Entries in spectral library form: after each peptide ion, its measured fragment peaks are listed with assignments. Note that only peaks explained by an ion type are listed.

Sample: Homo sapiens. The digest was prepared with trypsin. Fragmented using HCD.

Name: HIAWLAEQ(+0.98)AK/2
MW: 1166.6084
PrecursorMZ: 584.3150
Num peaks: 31
110.0722 321 imm H
129.1030 94 y1-18
130.0870 37 y1-17
147.1136 75 y1
159.0921 15 imm W
173.0929 13 AE-28 internal
200.1399 26 y2-18
201.0881 12 AE internal
201.1244 32 y2-17
218.1511 160 y2
223.1564 683 a2
251.1514 749 b2
258.1249 12 AW internal
304.1785 106 b3-18
322.1894 96 b3
329.1832 29 y3-18
347.1942 41 y3
371.2072 13 IAW internal
508.2710 42 b4
547.2755 76 y5
575.3115 39 precursor-18^2
575.8074 54 precursor-17^2
621.3561 48 b5
660.3596 56 y6
692.3885 41 b6
821.4335 67 b7
846.4431 135 y7
917.4781 999 y8
950.4820 109 b8
1021.5189 43 b9
1030.5631 199 y9
Reliability: high, 99%

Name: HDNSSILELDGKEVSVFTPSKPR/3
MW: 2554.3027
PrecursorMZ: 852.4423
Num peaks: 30
110.0718 999 imm H
120.0812 664 imm F
175.1191 435 y1
253.0934 531 b2
272.1722 181 y2
367.1364 120 b3
444.2461 309 KEVS internal
584.3514 706 y5
636.2751 205 b6-18
654.2837 326 b6
685.3995 454 y6
710.8384 127 b13-18^2
711.3394 130 b13-17^2
716.4059 253 y13^2
719.8447 507 b13^2
767.3671 367 b7
769.3782 337 b14^2
832.4700 813 y7
846.4426 322 precursor-18^3
931.5403 331 y8
951.5208 141 y17^2
991.4900 131 b9-18
1009.4911 263 b9
1042.5718 147 y19-18^2
1117.6398 510 y10
1124.5289 496 b10
1152.1163 255 y21^2
1181.5457 180 b11
1209.6271 253 y22^2
1246.6866 367 y11
Reliability: high, 99%